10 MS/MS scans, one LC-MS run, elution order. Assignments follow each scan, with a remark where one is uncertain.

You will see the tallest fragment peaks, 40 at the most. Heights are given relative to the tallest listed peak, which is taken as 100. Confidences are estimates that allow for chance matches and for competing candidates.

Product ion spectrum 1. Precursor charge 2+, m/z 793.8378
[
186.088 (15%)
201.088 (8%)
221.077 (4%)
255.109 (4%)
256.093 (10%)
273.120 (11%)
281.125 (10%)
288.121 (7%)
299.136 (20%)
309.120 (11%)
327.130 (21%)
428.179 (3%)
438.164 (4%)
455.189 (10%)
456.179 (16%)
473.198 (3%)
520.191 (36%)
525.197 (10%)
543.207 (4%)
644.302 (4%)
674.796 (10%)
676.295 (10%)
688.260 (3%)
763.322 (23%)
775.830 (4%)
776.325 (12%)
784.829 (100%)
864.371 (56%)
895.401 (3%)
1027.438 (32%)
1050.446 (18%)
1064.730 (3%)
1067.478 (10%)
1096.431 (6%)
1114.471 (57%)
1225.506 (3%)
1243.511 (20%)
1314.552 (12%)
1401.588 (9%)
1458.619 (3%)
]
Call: QGSAESYTSRPSDSD [firm, 99%]
Taxon: Homo sapiens
Observed mass: 1585.661 Da
Residues whose order the peaks leave open: P11-D13, S14-D15
Marked peaks: b2 = 186.088 | int. AE = 201.088 | y2 = 221.077 | b3-H2O = 255.109 | b3-NH3 = 256.093 | b3 = 273.120 | int. SAE = 288.121 | b4-NH3 = 327.130 | b5-H2O = 455.189 | b5-NH3 = 456.179 | b5 = 473.198 | y5 = 520.191 | b6-NH3 = 543.207 | b13-H2O²⁺ = 674.796 | y6 = 676.295 | y7 = 763.322 | precursor-H2O²⁺ = 784.829 | y8 = 864.371 | y9 = 1027.438 | b10-NH3 = 1050.446 | b10 = 1067.478 | y10 = 1114.471 | y11-H2O = 1225.506 | y11 = 1243.511 | y12 = 1314.552 | y13 = 1401.588 | y14 = 1458.619

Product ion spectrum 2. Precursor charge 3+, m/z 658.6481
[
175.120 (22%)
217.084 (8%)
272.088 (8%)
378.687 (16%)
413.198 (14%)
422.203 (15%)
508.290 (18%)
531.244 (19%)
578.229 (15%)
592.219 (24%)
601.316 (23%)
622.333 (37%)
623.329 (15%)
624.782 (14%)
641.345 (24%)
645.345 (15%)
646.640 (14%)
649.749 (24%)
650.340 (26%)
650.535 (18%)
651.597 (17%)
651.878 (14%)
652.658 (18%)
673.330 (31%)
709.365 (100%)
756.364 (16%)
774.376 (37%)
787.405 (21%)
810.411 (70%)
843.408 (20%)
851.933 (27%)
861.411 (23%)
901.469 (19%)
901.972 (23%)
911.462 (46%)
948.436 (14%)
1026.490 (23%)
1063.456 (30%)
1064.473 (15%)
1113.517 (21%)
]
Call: [+42.0106]-KRSDGSTSSDTTSNSFVR [firm, 98%]
Taxon: Homo sapiens
Observed mass: 1972.922 Da
Residues whose order the peaks leave open: K1-S6, S15-V17
Marked peaks: y1 = 175.120 | int. DT = 217.084 | b7-H2O²⁺ = 378.687 | b8-H2O²⁺ = 422.203 | y4 = 508.290 | y5 = 622.333 | b6 = 673.330 | y6 = 709.365 | b7-H2O = 756.364 | b7 = 774.376 | y7 = 810.411 | b8 = 861.411 | y8 = 911.462 | b9 = 948.436 | y9 = 1026.490 | y10 = 1113.517

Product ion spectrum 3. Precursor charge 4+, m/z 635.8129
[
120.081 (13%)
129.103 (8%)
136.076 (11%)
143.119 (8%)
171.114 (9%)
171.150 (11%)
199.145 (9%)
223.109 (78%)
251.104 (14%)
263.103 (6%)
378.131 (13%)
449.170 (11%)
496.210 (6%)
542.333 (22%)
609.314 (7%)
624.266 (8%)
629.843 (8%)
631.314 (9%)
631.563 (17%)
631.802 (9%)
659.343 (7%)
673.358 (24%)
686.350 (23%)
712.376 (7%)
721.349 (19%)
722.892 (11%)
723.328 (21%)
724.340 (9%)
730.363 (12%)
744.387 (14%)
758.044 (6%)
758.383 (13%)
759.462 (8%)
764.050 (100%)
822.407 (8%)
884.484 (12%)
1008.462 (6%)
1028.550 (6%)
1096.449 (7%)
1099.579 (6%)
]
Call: SYTSRPSDSDVSLEEDREALRK [tentative, 60%]; else none of these [tentative, 40%]
Observed mass: 2539.222 Da
Marked peaks: y1-H2O = 129.103 | Imm-Y = 136.076 | a2 = 223.109 | b2 = 251.104 | y10²⁺ = 629.843 | precursor-H2O⁴⁺ = 631.314 | precursor-NH3⁴⁺ = 631.563 | y11²⁺ = 673.358 | y12²⁺ = 722.892 | y19³⁺ = 730.363 | y20³⁺ = 764.050 | b10 = 1096.449

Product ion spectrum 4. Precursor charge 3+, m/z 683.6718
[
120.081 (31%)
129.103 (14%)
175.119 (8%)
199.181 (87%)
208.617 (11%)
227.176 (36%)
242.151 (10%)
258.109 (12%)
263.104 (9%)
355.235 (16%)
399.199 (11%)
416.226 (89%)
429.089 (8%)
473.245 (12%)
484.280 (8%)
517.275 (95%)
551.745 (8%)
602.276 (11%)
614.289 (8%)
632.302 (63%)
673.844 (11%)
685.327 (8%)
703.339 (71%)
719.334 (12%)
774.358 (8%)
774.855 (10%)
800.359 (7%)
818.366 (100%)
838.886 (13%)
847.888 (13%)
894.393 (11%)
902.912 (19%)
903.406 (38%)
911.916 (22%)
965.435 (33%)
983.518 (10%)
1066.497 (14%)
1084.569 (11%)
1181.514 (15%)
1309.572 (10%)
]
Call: [+43.0058]-LRALSRQDTFDADTPGSR [good, 90%]
Taxon: Homo sapiens
Observed mass: 2047.994 Da
Residues whose order the peaks leave open: L1-R6, D8-T9, P15-S17
Marked peaks: Imm-F = 120.081 | a1 = 129.103 | y1 = 175.119 | y4²⁺ = 208.617 | int. FD = 263.104 | y4-NH3 = 399.199 | y4 = 416.226 | y5 = 517.275 | y6-H2O = 614.289 | y6 = 632.302 | b11²⁺ = 673.844 | y7-H2O = 685.327 | y7 = 703.339 | y8-H2O = 800.359 | y8 = 818.366 | y9 = 965.435 | y11 = 1181.514 | y12 = 1309.572

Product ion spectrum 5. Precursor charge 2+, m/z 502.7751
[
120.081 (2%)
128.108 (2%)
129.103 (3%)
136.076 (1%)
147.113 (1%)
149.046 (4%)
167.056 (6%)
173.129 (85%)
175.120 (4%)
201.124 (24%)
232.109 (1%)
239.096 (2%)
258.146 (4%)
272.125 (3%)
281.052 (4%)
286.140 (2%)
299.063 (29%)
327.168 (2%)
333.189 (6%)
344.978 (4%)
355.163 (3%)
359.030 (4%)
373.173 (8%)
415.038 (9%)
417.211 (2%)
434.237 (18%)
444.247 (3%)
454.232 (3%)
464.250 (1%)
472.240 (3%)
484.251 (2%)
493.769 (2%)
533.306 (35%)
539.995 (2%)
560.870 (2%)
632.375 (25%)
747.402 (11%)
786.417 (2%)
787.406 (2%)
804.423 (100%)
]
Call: SLGDVVTGTR [firm, 99%]
Taxon: Homo sapiens
Observed mass: 1003.536 Da
Residues whose order the peaks leave open: S1-L2, G8-T9
Marked peaks: a2 = 173.129 | y1 = 175.120 | b2 = 201.124 | b3 = 258.146 | int. GDV = 272.125 | int. LGD = 286.140 | y3 = 333.189 | b4-H2O = 355.163 | b4 = 373.173 | y4-NH3 = 417.211 | y4 = 434.237 | a5 = 444.247 | b5-H2O = 454.232 | b5 = 472.240 | precursor-H2O²⁺ = 493.769 | y5 = 533.306 | y6 = 632.375 | y7 = 747.402 | y8-H2O = 786.417 | y8 = 804.423

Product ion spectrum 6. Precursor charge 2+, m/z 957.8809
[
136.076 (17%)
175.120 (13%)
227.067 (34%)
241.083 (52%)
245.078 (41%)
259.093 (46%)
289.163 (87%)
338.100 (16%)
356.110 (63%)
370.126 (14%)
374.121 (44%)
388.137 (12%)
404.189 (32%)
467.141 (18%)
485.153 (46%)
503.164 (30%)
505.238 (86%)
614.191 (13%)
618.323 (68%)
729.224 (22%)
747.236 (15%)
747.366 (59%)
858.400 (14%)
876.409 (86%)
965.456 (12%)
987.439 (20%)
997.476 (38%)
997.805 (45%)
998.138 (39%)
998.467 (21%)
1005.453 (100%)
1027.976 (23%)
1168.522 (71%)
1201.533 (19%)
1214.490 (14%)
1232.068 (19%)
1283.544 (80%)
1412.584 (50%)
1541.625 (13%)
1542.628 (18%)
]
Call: EDEEEDYEEELTDNR [firm, 99%]
Taxon: Homo sapiens
Observed mass: 1913.747 Da
Residues whose order the peaks leave open: E1-D2
Marked peaks: Imm-Y = 136.076 | y1 = 175.120 | b2-H2O = 227.067 | int. EE-H2O = 241.083 | b2 = 245.078 | int. EE = 259.093 | y2 = 289.163 | b3-H2O = 356.110 | int. EEE-H2O = 370.126 | b3 = 374.121 | int. EEE = 388.137 | y3 = 404.189 | b4-H2O = 485.153 | b4 = 503.164 | y4 = 505.238 | b5-H2O = 614.191 | y5 = 618.323 | b6-H2O = 729.224 | b6 = 747.236 | y6 = 747.366 | y7-H2O = 858.400 | y7 = 876.409 | y8-H2O = 987.439 | y8 = 1005.453 | y9 = 1168.522 | y10 = 1283.544 | y11 = 1412.584 | y12 = 1541.625 | y12 13C = 1542.628

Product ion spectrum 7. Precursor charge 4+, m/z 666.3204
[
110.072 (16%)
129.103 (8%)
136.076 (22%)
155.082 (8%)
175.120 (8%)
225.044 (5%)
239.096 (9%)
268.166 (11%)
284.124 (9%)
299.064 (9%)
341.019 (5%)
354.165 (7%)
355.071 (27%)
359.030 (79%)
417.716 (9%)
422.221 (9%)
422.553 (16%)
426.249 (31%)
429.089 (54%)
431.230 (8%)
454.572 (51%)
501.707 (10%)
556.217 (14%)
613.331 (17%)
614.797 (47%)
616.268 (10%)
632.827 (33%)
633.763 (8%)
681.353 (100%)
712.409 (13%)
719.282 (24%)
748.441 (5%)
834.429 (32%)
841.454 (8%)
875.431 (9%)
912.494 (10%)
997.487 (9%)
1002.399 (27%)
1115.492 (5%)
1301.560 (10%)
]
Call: ASMHEYPGELGQPPGLYPSSHPPGR as its M+1 isotope [tentative, 60%]; else ASMHEYPGELGQ[+0.9840]PPGLYPSSHPPGR [speculative, 30%]
Either deamidation, or the instrument picked a heavier isotope.
Taxon: Homo sapiens
Observed mass: 2661.252 Da (M+1 peak)
Marked peaks, assuming the first: Imm-H = 110.072 | Imm-Y = 136.076 | int. PG = 155.082 | y1 = 175.120 | int. PGL = 268.166 | int. PGE = 284.124 | y8²⁺ = 417.716 | y12³⁺ = 422.221 | y12³⁺ 13C = 422.553 | y4 = 426.249 | int. PGLY = 431.230 | y13³⁺ = 454.572 | b9²⁺ = 501.707 | b5 = 556.217 | y12²⁺ = 632.827 | y13²⁺ = 681.353 | b6 = 719.282 | y8 = 834.429 | y9 = 997.487 | b9 = 1002.399 | b10 = 1115.492

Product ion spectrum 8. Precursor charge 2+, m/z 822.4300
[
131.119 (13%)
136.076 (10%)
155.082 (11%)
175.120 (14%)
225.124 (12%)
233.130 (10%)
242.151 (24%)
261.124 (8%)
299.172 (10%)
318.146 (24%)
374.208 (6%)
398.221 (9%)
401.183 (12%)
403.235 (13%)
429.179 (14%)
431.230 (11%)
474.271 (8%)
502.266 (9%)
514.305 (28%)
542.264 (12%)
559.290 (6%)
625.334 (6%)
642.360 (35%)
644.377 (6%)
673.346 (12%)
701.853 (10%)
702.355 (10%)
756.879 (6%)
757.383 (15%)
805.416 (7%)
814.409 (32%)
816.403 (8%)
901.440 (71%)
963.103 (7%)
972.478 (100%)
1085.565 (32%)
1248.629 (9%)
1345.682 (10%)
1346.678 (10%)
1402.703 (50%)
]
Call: LQGPYLASGDQPLER [firm, 99%]
Taxon: Homo sapiens
Observed mass: 1642.845 Da
Residues whose order the peaks leave open: L1-Q2, P12-E14
Marked peaks: Imm-Y = 136.076 | int. GP = 155.082 | y1 = 175.120 | b2-NH3 = 225.124 | int. PY-CO = 233.130 | b2 = 242.151 | int. PY = 261.124 | b3 = 299.172 | int. GPY = 318.146 | int. PYL = 374.208 | int. GPYL = 431.230 | y4 = 514.305 | b5-NH3 = 542.264 | b5 = 559.290 | y5-NH3 = 625.334 | y5 = 642.360 | y12²⁺ = 673.346 | y13²⁺ = 701.853 | y13²⁺ 13C = 702.355 | y14-H2O²⁺ = 756.879 | y6 = 757.383 | y7 = 814.409 | y8 = 901.440 | y9 = 972.478 | y10 = 1085.565 | y11 = 1248.629 | y12 = 1345.682 | y12 13C = 1346.678 | y13 = 1402.703

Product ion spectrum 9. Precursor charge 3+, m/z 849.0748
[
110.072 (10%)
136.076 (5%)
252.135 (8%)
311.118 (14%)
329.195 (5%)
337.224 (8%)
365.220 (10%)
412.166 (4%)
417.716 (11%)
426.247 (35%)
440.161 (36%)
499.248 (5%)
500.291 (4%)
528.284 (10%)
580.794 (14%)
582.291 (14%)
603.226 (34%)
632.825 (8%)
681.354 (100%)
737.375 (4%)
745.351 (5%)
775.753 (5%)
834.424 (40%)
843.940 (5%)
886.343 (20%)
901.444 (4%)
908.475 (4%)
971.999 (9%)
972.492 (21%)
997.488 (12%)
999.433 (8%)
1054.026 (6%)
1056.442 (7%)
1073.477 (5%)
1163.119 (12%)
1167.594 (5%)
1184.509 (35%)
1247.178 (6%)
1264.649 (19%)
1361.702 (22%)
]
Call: [+42.0106]-MHEYPGELGQPPGLYPSSHPPGR [firm, 99%]
Taxon: Homo sapiens
Observed mass: 2544.203 Da
Residues whose order the peaks leave open: M1-H2, P5-E7, G13-L14, S17-H19, P21-R23
Marked peaks: Imm-H = 110.072 | Imm-Y = 136.076 | int. PPG = 252.135 | b2 = 311.118 | y3 = 329.195 | int. PPGL = 365.220 | a3 = 412.166 | y8²⁺ = 417.716 | y4 = 426.247 | b3 = 440.161 | y9²⁺ = 499.248 | int. PPGLY = 528.284 | int. PGELGQ = 582.291 | b4 = 603.226 | y12²⁺ = 632.825 | y13²⁺ = 681.354 | y7 = 737.375 | y8 = 834.424 | b7 = 886.343 | y19²⁺ = 971.999 | y19²⁺ 13C = 972.492 | y9 = 997.488 | b8 = 999.433 | b9 = 1056.442 | y11 = 1167.594 | b10 = 1184.509 | y12 = 1264.649 | y13 = 1361.702

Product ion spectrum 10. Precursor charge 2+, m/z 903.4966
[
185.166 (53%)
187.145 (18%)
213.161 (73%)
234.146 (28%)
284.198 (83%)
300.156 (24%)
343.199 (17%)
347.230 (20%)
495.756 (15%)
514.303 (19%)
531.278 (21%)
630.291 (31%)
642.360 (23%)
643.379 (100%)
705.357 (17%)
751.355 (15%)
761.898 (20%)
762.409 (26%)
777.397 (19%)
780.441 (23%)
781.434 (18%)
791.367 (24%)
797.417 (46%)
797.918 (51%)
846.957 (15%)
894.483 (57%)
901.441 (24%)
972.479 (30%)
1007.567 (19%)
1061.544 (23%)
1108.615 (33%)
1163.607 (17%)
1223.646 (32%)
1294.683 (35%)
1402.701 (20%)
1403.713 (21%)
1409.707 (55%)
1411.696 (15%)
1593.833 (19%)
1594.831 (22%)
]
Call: LVALDADTINHPAQLSK [firm, 99%]
Taxon: Homo sapiens
Observed mass: 1804.979 Da
Residues whose order the peaks leave open: P12-Q14, S16-K17
Marked peaks: a2 = 185.166 | b2 = 213.161 | y2 = 234.146 | b3 = 284.198 | int. ALD = 300.156 | y3 = 347.230 | y6 = 643.379 | y13²⁺ = 705.357 | y14²⁺ = 761.898 | y7 = 780.441 | y15²⁺ = 797.417 | y15²⁺ 13C = 797.918 | y16²⁺ = 846.957 | y8 = 894.483 | y9 = 1007.567 | y10 = 1108.615 | b11 = 1163.607 | y11 = 1223.646 | y12 = 1294.683 | y13 = 1409.707 | y15 = 1593.833 | y15 13C = 1594.831

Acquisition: Sample species: Homo sapiens. Fragmentation technique: HCD.